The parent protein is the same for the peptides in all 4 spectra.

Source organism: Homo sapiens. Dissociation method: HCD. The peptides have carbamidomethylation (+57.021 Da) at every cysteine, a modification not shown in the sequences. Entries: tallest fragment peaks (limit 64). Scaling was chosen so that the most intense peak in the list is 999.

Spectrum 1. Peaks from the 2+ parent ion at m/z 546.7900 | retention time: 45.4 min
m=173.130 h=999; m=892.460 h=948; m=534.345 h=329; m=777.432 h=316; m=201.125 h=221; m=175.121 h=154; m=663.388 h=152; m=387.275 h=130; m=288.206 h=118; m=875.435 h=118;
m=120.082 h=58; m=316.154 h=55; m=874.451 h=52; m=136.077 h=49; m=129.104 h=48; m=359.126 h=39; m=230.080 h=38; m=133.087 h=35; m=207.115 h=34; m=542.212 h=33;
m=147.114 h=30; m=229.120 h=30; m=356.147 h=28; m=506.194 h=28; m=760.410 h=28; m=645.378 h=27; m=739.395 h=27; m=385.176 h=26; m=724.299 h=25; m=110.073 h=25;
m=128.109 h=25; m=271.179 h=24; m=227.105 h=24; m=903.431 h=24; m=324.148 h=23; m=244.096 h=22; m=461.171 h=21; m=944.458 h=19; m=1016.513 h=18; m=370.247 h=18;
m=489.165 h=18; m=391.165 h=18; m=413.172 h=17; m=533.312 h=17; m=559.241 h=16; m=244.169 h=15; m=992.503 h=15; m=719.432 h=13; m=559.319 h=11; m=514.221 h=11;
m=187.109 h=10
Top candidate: SLDNEFVLR
Estimated confidence: 99%
Other contenders: -
Annotation:
- a2, 173.130
- y7, 892.460
- y4, 534.345
- y6, 777.432
- b2, 201.125
- y1, 175.121
- y5, 663.388
- y3, 387.275
- y2, 288.206
- y7-NH3, 875.435
- immonium F, 120.082
- b3, 316.154
- y7-H2O, 874.451
- internal DNE, 359.126
- internal DN, 230.080
- b5-NH3, 542.212
- internal LD, 229.120
- internal DNEF, 506.194
- y6-NH3, 760.410
- y5-H2O, 645.378
- y2-NH3, 271.179
- internal NE, 244.096
- y3-NH3, 370.247
- internal NEF, 391.165
- b4-NH3, 413.172
- b5, 559.241

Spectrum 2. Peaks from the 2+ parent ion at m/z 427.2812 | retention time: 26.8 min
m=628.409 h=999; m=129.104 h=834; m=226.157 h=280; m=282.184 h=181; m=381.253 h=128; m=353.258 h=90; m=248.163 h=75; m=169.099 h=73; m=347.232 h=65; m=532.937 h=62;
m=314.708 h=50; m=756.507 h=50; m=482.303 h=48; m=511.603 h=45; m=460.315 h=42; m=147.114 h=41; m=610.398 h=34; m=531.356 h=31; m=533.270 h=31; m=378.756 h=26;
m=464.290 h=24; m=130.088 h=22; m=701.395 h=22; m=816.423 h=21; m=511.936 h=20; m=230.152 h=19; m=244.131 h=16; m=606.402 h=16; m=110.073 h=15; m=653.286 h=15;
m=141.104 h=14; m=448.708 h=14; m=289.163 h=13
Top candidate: PKPALVTK
Estimated confidence: 99%
Other contenders: -
Annotation:
- y6, 628.409
- y1-H2O, 129.104
- b2, 226.157
- internal PAL, 282.184
- internal PALV, 381.253
- y2, 248.163
- internal PA, 169.099
- y3, 347.232
- y6++, 314.708
- y7, 756.507
- internal PALVT, 482.303
- y4, 460.315
- y1, 147.114
- y6-H2O, 610.398
- y5, 531.356
- y7++, 378.756
- y1-NH3, 130.088
- y2-H2O, 230.152
- b6, 606.402
- internal PA-CO, 141.104

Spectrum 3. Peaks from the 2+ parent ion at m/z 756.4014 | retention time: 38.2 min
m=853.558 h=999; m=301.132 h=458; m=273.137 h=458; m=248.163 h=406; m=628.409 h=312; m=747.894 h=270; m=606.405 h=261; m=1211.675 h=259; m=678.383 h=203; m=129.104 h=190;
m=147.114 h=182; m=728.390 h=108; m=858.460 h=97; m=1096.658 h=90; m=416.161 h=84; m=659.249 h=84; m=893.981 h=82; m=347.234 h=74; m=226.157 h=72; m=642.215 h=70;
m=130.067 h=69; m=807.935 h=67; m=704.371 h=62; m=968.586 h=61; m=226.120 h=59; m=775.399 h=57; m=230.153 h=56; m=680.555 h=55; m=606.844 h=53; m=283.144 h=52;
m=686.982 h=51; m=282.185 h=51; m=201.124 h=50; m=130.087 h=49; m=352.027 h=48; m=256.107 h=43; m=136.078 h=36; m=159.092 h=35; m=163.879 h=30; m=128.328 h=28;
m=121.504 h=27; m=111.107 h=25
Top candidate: NWDQDPKPALVTK
Estimated confidence: 99%
Other contenders: -
Annotation:
- y8, 853.558
- b2, 301.132
- a2, 273.137
- y2, 248.163
- y6, 628.409
- prec-NH3++, 747.894
- internal PKPALV, 606.405
- y11, 1211.675
- y1-H2O, 129.104
- y1, 147.114
- b3, 416.161
- b5, 659.249
- y3, 347.234
- internal PK, 226.157
- b5-NH3, 642.215
- y9, 968.586
- y2-H2O, 230.153
- internal PAL, 282.185
- internal VT, 201.124
- y1-NH3, 130.087
- immonium W, 159.092

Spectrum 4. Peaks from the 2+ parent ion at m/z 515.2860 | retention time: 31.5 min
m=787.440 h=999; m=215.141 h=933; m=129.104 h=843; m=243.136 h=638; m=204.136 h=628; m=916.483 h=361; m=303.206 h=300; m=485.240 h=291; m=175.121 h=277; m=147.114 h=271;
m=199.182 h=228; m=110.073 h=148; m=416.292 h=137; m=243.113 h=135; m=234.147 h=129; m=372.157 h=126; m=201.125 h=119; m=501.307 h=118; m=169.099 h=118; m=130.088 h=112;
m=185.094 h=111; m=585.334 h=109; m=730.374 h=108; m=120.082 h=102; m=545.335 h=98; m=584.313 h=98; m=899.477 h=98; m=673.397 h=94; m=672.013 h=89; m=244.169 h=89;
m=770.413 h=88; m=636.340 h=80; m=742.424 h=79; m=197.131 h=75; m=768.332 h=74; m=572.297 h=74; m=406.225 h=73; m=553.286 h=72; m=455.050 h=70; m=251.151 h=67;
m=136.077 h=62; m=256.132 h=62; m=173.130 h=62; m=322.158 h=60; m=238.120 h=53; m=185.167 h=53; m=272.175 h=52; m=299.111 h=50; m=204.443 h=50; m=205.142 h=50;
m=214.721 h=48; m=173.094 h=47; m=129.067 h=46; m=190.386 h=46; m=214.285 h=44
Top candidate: LENQELVGK
Estimated confidence: 99%
Other contenders: -
Annotation:
- y7, 787.440
- a2, 215.141
- y1-H2O, 129.104
- b2, 243.136
- y2, 204.136
- y8, 916.483
- y3, 303.206
- b4, 485.240
- y1, 147.114
- y4, 416.292
- internal NQ, 243.113
- internal ENQ, 372.157
- y1-NH3, 130.088
- y5, 545.335
- y6, 673.397
- y7-NH3, 770.413

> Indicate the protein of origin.
Receptor-interacting serine/threonine-protein kinase 3 (RIPK3, Q9Y572).

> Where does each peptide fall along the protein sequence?
LENQELVGK (21-29), SLDNEFVLR (66-74), NWDQDPKPALVTK (83-95), PKPALVTK (88-95).

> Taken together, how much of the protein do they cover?
31/518 residues (6%).